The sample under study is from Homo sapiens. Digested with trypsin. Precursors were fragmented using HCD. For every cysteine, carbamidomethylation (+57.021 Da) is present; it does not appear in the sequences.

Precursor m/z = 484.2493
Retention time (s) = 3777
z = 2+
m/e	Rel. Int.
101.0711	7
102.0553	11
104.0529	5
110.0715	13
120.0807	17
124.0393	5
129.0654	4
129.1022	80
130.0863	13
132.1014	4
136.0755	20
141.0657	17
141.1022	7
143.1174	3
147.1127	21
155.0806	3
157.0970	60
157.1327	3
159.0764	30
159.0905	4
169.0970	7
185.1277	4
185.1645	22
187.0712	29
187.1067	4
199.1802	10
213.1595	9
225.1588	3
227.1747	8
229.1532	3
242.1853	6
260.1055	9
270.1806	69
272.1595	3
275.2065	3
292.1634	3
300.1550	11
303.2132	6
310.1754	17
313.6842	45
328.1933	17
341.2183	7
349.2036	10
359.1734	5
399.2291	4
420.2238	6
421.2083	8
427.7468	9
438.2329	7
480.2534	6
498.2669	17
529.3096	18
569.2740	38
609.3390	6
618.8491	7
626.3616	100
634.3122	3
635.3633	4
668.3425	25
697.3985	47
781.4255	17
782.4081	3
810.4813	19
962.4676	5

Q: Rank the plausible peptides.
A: GELVMQYK (99%)

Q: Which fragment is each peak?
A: 101.0711: immonium Q, 102.0553: immonium E, 104.0529: immonium M, 129.1022: y(1)-H2O, 130.0863: y(1)-NH3, 136.0755: immonium Y, 147.1127: y(1), 159.0764: a(2), 187.0712: b(2), 272.1595: a(3), 292.1634: y(2)-H2O, 300.1550: b(3), 310.1754: y(2), 359.1734: int. VMQ, 420.2238: y(3)-H2O, 421.2083: y(3)-NH3, 438.2329: y(3), 569.2740: y(4), 668.3425: y(5), 781.4255: y(6)

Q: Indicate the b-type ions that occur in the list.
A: b2 and b3.

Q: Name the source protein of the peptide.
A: Diacylglycerol kinase gamma (DGKG, P49619), residues 418 to 425.